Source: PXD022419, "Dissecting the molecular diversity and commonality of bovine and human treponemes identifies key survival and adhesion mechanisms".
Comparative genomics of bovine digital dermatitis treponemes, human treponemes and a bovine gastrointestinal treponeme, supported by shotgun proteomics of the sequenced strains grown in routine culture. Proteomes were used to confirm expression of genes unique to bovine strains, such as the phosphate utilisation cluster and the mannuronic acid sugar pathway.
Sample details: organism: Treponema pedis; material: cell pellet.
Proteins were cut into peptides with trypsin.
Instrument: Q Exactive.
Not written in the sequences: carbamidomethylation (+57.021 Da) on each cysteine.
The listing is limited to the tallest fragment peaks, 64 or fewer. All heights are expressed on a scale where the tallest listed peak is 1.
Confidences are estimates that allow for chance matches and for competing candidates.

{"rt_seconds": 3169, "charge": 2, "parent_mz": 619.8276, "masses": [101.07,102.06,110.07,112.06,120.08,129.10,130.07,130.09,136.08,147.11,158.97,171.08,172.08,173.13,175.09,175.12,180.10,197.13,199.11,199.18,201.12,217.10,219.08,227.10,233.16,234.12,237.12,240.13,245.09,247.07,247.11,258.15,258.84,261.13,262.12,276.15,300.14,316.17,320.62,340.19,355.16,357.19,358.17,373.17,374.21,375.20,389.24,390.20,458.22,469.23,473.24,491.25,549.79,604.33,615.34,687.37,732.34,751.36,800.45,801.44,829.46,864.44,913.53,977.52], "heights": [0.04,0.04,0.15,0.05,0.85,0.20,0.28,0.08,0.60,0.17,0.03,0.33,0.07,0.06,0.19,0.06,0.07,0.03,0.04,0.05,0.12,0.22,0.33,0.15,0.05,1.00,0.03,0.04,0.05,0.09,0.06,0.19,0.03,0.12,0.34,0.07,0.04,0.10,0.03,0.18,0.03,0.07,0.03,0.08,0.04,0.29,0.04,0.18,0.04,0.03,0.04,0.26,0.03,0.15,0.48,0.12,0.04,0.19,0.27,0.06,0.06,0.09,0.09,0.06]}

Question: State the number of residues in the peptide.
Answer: Residue count: 10.

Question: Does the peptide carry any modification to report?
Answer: Yes, the peptide carries oxidation on M5.

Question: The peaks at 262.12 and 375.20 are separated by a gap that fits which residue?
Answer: Gap of 113.08 observed, consistent with residue mass 113.08 for leucine or isoleucine (L/I).

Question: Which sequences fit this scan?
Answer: NFLLM[Oxidation]LTNEK
Certainty: high

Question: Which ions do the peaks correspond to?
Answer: Imm-E 102.06; Imm-F 120.08; y1-H2O 129.10; y1-NH3 130.09; y1 147.11; a2 234.12; b2-NH3 245.09; y2-H2O 258.15; int. LM[Oxidation] 261.13; b2 262.12; y2 276.15; b3-H2O 357.19; b3-NH3 358.17; y3-NH3 373.17; b3 375.20; y3 390.20; int. LTNE 458.22; y4-H2O 473.24; y4 491.25; y5 604.33; y6-CH4SO 687.37; y6 751.36; y7-CH4SO 800.45; y7 864.44